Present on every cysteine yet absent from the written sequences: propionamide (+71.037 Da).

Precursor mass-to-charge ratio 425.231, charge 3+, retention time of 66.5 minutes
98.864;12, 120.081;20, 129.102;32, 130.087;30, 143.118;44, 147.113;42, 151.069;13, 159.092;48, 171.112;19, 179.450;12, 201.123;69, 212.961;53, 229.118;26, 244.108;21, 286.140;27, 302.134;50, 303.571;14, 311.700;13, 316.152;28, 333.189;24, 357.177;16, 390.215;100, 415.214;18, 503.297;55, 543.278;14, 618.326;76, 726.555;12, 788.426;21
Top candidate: VSDLAGLDIGWK
P(correct): 99%
Runners-up: none
Mods: none | Chemical formula: C58H92N14O18 | Share of listed intensity explained: 84% | Cleavages seen: 9 of 11 | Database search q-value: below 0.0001 | Source protein: Peroxisomal bifunctional enzyme (EHHADH, A0AAA9SND8) | Protein's organism: Bos taurus | Residues whose order the peaks leave open: V1-D3
Annotated peaks:
98.864;12 (unassigned), 120.081;20 (unassigned), 129.102;32 (y1-H2O), 130.087;30 (y1-NH3), 143.118;44 (int. GL-CO), 147.113;42 (y1), 151.069;13 (unassigned), 159.092;48 (imm W), 171.112;19 (int. GL), 179.450;12 (unassigned), 201.123;69 (int. DL-CO), 212.961;53 (unassigned), 229.118;26 (int. DL), 244.108;21 (int. GW), 286.140;27 (int. GLD), 302.134;50 (b3), 303.571;14 (unassigned), 311.700;13 (unassigned), 316.152;28 (int. SDL), 333.189;24 (y2), 357.177;16 (int. DLAG), 390.215;100 (y3), 415.214;18 (b4), 503.297;55 (y4), 543.278;14 (b6), 618.326;76 (y5), 726.555;12 (unassigned), 788.426;21 (y7)

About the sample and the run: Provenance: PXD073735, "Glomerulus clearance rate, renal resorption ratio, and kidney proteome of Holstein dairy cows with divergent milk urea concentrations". Species: Bos taurus. Sample details: strain: German Holstein; material: kidney cortex and medulla; medium: total mixed ration, 15% crude protein. For digestion, trypsin was used. These spectra were measured on Q Exactive HF.